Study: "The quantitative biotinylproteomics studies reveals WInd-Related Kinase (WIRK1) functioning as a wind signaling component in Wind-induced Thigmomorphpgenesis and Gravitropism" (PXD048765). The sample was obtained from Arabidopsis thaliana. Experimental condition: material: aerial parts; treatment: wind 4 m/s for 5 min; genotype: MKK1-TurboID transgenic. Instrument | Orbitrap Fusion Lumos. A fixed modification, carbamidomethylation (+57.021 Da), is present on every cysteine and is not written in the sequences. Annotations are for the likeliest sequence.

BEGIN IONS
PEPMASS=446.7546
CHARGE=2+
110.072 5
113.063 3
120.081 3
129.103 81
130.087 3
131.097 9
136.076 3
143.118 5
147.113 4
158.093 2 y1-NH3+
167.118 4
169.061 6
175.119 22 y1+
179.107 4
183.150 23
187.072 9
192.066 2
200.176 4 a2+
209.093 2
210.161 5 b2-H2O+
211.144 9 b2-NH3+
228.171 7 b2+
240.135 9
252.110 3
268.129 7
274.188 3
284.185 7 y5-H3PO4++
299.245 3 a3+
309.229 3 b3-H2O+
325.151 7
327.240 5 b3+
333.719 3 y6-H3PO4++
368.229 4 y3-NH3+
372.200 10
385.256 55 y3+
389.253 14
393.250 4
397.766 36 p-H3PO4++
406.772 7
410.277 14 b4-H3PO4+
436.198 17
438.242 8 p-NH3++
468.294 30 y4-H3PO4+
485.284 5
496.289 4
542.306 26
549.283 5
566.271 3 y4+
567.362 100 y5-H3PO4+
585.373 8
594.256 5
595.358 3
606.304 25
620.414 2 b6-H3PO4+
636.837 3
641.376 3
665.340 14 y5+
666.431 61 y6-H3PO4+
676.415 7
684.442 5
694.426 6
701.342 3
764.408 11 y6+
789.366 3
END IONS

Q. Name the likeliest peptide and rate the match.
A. KVVT[+79.9663]PLR
Confidence: near certain, 99%